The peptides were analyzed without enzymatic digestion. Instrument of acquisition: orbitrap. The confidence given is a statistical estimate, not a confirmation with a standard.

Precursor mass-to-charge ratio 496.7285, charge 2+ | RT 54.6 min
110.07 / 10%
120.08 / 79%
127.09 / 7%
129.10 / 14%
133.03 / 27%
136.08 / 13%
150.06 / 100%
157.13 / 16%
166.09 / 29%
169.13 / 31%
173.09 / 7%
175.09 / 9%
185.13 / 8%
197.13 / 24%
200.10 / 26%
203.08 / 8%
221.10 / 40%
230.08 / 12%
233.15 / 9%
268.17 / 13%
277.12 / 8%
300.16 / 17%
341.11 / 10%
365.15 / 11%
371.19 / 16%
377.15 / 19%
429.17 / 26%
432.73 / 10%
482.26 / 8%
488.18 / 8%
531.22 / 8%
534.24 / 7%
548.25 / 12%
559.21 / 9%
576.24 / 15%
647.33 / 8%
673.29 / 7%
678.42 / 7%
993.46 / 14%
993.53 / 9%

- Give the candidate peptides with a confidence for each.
  * AQNDFPVAM	0.99

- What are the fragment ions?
  120.08 -> imm F | 150.06 -> y1 | 169.13 -> internal PV-CO | 197.13 -> internal PV | 200.10 -> b2 | 221.10 -> y2 | 230.08 -> internal ND | 268.17 -> internal PVA | 377.15 -> internal NDF | 429.17 -> b4 | 548.25 -> a5 | 559.21 -> b5-NH3 | 576.24 -> b5 | 673.29 -> b6

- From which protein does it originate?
  Clathrin heavy chain 2 (CLTCL1, P53675), residues 256 to 264 (shared; other genes: 1).

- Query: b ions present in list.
  b2, b4, b5 and b6.

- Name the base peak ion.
  m/z 150.06 is y1: the last residue (M), charge 1+.